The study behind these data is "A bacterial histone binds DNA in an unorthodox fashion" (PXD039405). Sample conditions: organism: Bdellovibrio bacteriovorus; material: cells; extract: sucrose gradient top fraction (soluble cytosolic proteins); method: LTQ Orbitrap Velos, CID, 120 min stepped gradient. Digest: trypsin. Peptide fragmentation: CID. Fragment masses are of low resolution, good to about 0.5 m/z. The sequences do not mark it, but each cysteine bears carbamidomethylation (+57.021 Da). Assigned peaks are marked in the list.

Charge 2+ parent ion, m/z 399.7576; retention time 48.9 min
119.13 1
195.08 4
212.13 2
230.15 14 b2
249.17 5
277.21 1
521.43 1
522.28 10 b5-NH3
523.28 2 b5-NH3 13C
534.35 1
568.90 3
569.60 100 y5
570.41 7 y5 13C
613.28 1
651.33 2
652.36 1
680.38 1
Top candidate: TQPIVIK 90%
Mods: none
Theoretical neutral mass: 797.5011 Da
Error: -0.6 ppm
Intensity explained: 85%
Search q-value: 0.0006
Observed mass: 797.501 Da
Order not shown by the fragments: T1-Q2, P3-K7